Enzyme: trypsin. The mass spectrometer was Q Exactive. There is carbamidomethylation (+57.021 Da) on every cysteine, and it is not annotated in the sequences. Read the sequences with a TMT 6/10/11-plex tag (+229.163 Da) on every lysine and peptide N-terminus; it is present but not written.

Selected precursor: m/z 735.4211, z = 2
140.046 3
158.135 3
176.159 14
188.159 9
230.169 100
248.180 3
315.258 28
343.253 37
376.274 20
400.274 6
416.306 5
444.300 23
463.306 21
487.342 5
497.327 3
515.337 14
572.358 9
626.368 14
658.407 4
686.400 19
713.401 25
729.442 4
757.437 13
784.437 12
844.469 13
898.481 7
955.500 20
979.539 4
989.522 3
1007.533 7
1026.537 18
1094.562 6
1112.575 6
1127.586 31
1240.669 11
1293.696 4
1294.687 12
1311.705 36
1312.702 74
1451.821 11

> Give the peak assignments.
376.274: y1, 463.306: y2, 626.368: y3, 713.401: y4, 784.437: y5, 898.481: y6, 955.500: y7, 1026.537: y8, 1127.586: y9, 343.253: b1, 444.300: b2, 515.337: b3, 572.358: b4, 686.400: b5, 757.437: b6, 844.469: b7, 1007.533: b8, 1094.562: b9, 497.327: b3-18, 989.522: b8-18, 315.258: a1, 416.306: a2, 487.342: a3, 658.407: a5, 729.442: a6, 979.539: a8, 230.169: tag ion

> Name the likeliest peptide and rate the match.
LTAGNASYSK
Confidence in the match: 99%

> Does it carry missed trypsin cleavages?
No site was missed.

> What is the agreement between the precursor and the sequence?
A theoretical m/z of 735.4218 puts the error at -1.0 ppm.